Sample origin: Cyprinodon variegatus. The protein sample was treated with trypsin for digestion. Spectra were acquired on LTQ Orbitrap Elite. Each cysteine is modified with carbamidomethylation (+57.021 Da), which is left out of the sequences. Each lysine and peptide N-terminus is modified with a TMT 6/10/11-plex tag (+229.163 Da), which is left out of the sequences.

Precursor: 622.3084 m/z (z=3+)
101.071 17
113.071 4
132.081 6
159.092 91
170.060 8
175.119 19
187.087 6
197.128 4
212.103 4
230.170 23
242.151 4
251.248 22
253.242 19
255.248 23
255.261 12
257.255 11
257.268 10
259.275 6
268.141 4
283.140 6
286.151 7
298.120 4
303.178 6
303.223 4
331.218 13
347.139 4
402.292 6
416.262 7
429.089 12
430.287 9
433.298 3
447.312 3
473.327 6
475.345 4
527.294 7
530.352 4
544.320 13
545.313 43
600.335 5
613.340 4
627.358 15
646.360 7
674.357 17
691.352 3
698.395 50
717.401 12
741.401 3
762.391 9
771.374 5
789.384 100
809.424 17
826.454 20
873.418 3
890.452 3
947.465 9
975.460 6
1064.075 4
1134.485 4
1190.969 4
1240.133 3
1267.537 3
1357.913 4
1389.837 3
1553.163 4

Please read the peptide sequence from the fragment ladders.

Converting the precursor at m/z 622.3084 (3+) to neutral mass gives 1863.903 Da.

The y series is read from the C-terminus and starts from water plus a proton (19.018):
y1 175.119: +156.101 = R
y2 303.178: +128.059 = Q
y3 416.262: +113.084 = L/I
y4 544.320: +128.058 = Q
y5 691.352: +147.032 = M(+15.99)
y6 762.391: +71.039 = A
y7 890.452: +128.061 = Q
MH+ exceeds the last y ion by 974.46, corresponding to unidentified residues

b series (read from the N-terminus; start 1.007, a proton):
b1 331.218: +330.211 = T with the terminal +229.16
b2 430.287: +99.069 = V
b3 545.313: +115.026 = D
b4 674.357: +129.044 = E
b5 789.384: +115.027 = D
b6 975.460: +186.076 = W

With a calculated mass of 1863.899 Da, TVDEDWQAM(+15.99)QLQR is the matched peptide. Telling L from I takes more than these masses.

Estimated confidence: firm
Fragment ions: imm Q = 101.071; imm W = 159.092; y1 = 175.119; cleaved tag = 230.170; internal QL = 242.151; y2-NH3 = 286.151; y2 = 303.178; a1 = 303.223; b1 = 331.218; internal QAM(+15.99) = 347.139; a2 = 402.292; y3 = 416.262; b2 = 430.287; y4 = 544.320; b3 = 545.313; y5-CH4SO = 627.358; a4 = 646.360; b4 = 674.357; y5 = 691.352; y6-CH4SO = 698.395; y6 = 762.391; b5-H2O = 771.374; b5 = 789.384; y7-CH4SO = 826.454; y7-NH3 = 873.418; y7 = 890.452; a6 = 947.465; b6 = 975.460